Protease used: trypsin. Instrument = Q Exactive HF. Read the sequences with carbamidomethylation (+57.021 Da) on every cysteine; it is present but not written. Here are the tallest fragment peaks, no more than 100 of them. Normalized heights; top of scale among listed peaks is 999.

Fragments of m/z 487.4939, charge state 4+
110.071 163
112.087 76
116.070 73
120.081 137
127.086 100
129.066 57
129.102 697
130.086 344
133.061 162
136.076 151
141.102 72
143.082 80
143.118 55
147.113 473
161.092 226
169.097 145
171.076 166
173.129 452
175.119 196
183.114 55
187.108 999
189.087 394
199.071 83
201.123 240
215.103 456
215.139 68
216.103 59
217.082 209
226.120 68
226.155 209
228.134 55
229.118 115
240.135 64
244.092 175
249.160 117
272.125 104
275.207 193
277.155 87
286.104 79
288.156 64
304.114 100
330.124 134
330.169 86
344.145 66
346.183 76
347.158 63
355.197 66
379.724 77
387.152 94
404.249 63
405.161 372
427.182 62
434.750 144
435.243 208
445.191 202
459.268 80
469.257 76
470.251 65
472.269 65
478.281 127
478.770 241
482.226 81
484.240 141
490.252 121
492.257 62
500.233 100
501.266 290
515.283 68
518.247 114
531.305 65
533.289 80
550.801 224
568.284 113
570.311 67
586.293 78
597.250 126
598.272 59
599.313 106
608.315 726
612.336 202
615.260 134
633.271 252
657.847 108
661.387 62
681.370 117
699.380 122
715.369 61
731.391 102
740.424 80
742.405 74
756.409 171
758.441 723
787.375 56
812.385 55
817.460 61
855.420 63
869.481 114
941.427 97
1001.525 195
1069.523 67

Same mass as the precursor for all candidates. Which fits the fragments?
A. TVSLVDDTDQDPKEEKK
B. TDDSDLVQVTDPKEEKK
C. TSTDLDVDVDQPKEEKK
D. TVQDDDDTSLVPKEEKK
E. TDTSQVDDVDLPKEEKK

Candidate C, TSTDLDVDVDQPKEEKK.

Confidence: 99%
Marked peaks:
mz,ion
129.10,y1-H2O
130.09,y1-NH3
147.11,y1
161.09,a2
171.08,b2-H2O
187.11,int(DV-CO)
189.09,b2
199.07,int(TD-H2O)
201.12,int(DL-CO)
215.10,int(DV)
217.08,int(TD)
226.12,int(QP)
226.16,int(PK)
229.12,int(DL)
244.09,int(DQ)
272.13,b3-H2O
275.21,y2
286.10,int(STD-H2O)
304.11,int(STD)
344.15,int(DLD)
355.20,int(PKE)
379.72,y6++
387.15,b4-H2O
404.25,y3
405.16,b4
434.75,y7-H2O++
435.24,y7-NH3++
445.19,int(TDLD)
484.24,int(PKEE)
490.25,a5
492.26,y8-H2O++
500.23,b5-H2O
501.27,y8++
515.28,y4-H2O
518.25,b5
533.29,y4
550.80,y9++
599.31,y10-H2O++
608.32,y10++
612.34,int(PKEEK)
615.26,b6-H2O
633.27,b6
657.85,y11++
661.39,y5
715.37,y12++
740.42,y6-H2O
758.44,y6
869.48,y7-NH3
1001.53,y8